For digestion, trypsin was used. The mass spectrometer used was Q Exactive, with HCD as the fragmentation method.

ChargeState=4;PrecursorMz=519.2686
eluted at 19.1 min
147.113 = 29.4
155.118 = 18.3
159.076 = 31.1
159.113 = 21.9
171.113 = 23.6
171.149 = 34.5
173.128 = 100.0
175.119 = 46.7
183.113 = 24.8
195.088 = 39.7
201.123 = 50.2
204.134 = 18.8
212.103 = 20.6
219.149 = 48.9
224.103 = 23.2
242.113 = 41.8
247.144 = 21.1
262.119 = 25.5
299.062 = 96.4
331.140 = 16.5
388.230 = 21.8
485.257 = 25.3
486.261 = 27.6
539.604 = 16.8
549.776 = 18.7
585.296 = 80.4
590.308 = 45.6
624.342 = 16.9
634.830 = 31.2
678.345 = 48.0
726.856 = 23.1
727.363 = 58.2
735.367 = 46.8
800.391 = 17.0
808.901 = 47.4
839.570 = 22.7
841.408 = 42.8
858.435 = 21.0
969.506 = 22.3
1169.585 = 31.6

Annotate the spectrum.
159.076 (b2), 171.113 (int(VA)), 173.128 (int(TV-28)), 175.119 (y1), 183.113 (int(TV-18)), 201.123 (int(TV)), 219.149 (int(VF-28)), 242.113 (b3-18), 247.144 (int(VF)), 262.119 (int(FN)), 388.230 (y3), 485.257 (y8^2), 539.604 (y14^3), 549.776 (y9^2), 585.296 (y10^2), 590.308 (y5), 634.830 (y11^2), 678.345 (y12^2), 726.856 (y13-17^2), 727.363 (y6), 735.367 (y13^2), 800.391 (y14-17^2), 808.901 (y14^2), 841.408 (y7), 858.435 (y15^2), 969.506 (y8), 1169.585 (y10)

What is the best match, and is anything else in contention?
ASTVVFNSVAEKNHAMVNR (prob. 99%)

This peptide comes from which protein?
Cystathionine beta-lyase (metC, B6EKF6), residues 30 to 48.

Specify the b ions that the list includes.
b2.

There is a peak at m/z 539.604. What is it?
At m/z 539.604: y14^3, corresponding to the last 14 residues (FNSVAEKNHAMVNR), charge 3+.